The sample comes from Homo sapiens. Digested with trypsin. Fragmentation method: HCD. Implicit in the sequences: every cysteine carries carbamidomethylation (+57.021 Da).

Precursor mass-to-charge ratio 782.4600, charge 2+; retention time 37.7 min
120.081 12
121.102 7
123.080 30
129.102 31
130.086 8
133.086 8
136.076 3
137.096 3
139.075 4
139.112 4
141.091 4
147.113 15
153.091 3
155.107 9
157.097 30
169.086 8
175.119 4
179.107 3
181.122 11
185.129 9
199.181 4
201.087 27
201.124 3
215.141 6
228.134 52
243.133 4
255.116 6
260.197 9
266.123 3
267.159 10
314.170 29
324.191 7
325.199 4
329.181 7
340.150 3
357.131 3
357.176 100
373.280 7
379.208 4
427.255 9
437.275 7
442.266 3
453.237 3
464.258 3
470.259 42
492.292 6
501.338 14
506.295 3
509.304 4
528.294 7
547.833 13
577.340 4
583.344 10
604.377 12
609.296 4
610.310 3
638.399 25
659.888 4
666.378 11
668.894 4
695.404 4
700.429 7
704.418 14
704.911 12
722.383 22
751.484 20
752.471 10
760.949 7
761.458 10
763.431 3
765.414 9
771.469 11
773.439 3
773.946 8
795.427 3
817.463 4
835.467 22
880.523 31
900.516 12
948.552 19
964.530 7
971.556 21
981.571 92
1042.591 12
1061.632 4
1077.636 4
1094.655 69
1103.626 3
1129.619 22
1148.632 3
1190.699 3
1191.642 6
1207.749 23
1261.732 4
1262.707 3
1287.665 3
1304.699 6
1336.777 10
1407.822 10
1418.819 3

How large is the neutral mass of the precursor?
1562.905 Da, found by subtracting 1.00728 from the m/z and multiplying the difference by 2.

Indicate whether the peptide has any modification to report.
Yes. To be listed: carbamylation on the N-terminus.

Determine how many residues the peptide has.
It contains 13 residues.

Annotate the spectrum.
a1 at 129.102, y1-NH3 at 130.086, y1 at 147.113, b1 at 157.097, internal-AE at 201.087, internal-LT at 215.141, b2 at 228.134, internal-EL at 243.133, y2 at 260.197, internal-HQ at 266.123, internal-AEL at 314.170, a3 at 329.181, b3 at 357.176, y3 at 373.280, internal-LHQ at 379.208, internal-AELL at 427.255, a4 at 442.266, b4 at 470.259, internal-LHQL at 492.292, y4 at 501.338, y9^2 at 547.833, b5 at 583.344, y10^2 at 604.377, y5 at 638.399, y11-H2O^2 at 659.888, b6-H2O at 666.378, y11^2 at 668.894, y12-H2O^2 at 695.404, y12^2 at 704.418, y6 at 751.484, precursor-NH3^2 at 773.946, b7-H2O at 795.427, y7 at 880.523, y8 at 981.571, y9-NH3 at 1077.636, y9 at 1094.655, y10-NH3 at 1190.699, b10 at 1191.642, y10 at 1207.749, y11 at 1336.777, y12 at 1407.822

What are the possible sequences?
(carb)-IAELLTELHQLIK
Certainty: firm, 99%

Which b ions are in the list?
b1, b2, b3, b4, b5 and b10.

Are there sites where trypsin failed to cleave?
Missed sites: 0.